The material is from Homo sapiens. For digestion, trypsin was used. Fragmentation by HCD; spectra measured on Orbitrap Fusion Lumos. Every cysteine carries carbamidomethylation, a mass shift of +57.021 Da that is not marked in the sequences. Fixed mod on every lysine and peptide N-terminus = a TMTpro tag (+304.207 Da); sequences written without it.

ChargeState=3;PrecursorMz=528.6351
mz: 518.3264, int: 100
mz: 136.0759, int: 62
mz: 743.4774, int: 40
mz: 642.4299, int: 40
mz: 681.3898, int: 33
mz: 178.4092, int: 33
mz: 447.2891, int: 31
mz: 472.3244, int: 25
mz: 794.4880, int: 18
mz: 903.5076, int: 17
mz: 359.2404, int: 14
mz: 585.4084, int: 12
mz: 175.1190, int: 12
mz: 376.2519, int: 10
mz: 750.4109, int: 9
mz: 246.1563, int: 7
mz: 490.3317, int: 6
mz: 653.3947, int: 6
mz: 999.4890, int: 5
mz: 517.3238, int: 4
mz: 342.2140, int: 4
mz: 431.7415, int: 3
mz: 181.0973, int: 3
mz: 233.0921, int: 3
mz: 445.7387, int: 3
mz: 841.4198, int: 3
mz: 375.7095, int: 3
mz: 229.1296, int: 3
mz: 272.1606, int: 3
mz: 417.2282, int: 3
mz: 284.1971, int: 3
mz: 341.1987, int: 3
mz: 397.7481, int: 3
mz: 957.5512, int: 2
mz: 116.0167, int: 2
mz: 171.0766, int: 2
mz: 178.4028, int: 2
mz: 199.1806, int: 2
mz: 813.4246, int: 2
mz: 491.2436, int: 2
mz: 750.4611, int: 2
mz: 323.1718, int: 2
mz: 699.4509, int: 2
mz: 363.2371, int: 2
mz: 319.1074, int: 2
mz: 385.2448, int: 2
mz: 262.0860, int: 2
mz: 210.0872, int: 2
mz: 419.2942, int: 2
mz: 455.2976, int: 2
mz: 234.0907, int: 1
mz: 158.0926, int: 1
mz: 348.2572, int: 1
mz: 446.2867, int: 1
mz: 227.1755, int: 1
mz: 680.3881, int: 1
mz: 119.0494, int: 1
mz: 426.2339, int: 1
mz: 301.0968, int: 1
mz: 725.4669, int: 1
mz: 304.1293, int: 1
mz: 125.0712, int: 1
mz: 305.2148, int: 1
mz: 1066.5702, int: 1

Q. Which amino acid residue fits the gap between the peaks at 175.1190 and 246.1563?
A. Peak-to-peak difference 71.0373; matches alanine (A), residue mass 71.0371.

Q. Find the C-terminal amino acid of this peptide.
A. The residue is arginine (R).

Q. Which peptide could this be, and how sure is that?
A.
1. AAAYCTGLLLAR: 99%

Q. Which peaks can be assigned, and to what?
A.
- Y immonium, 136.0759
- y1-NH3, 158.0926
- y1, 175.1190
- internal LL-CO, 199.1806
- internal LL, 227.1755
- y2-NH3, 229.1296
- internal CT-CO, 234.0907
- y2, 246.1563
- internal CT, 262.0860
- internal TGL, 272.1606
- internal GLL, 284.1971
- internal CTG-H2O, 301.0968
- cleaved tag, 305.2148
- internal CTG, 319.1074
- y3-NH3, 342.2140
- a1, 348.2572
- y3, 359.2404
- y7-H2O++, 363.2371
- b1, 376.2519
- internal TGLL, 385.2448
- a2, 419.2942
- b2, 447.2891
- y4-NH3, 455.2976
- y4, 472.3244
- a3, 490.3317
- b3, 518.3264
- y5, 585.4084
- y6, 642.4299
- a4, 653.3947
- b4, 681.3898
- y7-H2O, 725.4669
- y7, 743.4774
- a5, 813.4246
- b5, 841.4198
- y8, 903.5076
- b7, 999.4890
- y9, 1066.5702

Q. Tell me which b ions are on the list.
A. b1, b2, b3, b4, b5 and b7.

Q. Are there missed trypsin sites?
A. None.

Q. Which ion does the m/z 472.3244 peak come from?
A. That peak, m/z 472.3244, is y4: the last 4 residues (LLAR), charge 1+.